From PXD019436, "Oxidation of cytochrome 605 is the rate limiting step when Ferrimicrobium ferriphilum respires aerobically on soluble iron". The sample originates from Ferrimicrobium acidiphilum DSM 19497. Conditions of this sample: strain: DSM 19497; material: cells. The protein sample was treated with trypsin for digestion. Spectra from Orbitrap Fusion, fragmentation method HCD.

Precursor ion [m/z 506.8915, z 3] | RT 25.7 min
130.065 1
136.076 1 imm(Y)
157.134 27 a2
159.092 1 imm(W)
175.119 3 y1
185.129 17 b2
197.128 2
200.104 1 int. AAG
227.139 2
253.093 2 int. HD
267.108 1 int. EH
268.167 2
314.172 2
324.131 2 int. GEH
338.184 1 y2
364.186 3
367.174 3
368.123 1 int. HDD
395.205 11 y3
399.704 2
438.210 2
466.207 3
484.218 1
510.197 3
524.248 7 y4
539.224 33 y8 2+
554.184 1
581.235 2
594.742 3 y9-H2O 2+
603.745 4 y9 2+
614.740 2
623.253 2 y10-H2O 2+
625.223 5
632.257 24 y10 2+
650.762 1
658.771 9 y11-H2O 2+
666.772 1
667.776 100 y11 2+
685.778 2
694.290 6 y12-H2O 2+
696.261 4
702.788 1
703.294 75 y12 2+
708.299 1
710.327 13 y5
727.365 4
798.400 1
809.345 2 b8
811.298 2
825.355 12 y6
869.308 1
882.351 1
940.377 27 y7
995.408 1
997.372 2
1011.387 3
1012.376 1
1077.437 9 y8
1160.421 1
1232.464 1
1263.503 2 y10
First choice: LAAGEHDDWEGYR
Reliability: 99%
Monoisotopic mass: 1517.6535 Da | Explained intensity: 86% | Cleavages seen: 12 of 12 | Order not shown by the fragments: none